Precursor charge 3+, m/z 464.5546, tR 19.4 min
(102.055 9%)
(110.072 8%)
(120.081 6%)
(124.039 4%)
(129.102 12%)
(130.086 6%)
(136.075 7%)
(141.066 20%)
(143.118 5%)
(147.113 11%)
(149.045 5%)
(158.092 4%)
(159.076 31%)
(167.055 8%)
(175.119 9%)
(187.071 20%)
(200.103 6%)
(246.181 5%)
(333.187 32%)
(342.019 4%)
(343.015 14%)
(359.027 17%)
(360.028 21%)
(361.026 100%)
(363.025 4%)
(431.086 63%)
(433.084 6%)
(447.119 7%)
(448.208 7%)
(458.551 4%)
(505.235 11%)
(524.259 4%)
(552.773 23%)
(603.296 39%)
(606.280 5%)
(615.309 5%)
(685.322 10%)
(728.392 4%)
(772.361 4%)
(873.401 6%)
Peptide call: GETGLRGDTGN[+0.9840]TGR (prob. 98%)
Modifications: deamidation on N11 | Elemental formula: C53H90N20O24 | Calculated monoisotopic mass: 1390.6437 Da | Precursor mass error: -1.2 ppm | Bond coverage: 8 of 13 | Source protein: Collagen alpha-2(I) chain (Col1a2, Q01149) | Protein positions: 664-677 | Organism: Mus musculus | Measured neutral mass: 1390.642 Da | Order taken from the database: G1-E2, L5-D8, T12-G13
Assignments: 102.055 = immonium E, 158.092 = y1-NH3, 159.076 = a2, 175.119 = y1, 187.071 = b2, 333.187 = y3, 448.208 = y4, 458.551 = precursor-H2O+++, 505.235 = y5, 524.259 = y10++, 552.773 = y11++, 603.296 = y12++, 606.280 = y6

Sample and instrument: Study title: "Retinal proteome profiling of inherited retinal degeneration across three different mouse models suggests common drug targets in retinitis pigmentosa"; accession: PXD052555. Sample organism: Mus musculus. Sample conditions: material: retina; genotype: Pde6b rd10 homozygous; health: retinitis pigmentosa model; time: postnatal day 38; setting: dark rearing to postnatal day 28, then cyclic light rearing for 9 days; sex: female. Proteolysis: trypsin. MS instrument: Q Exactive | fragmentation: HCD.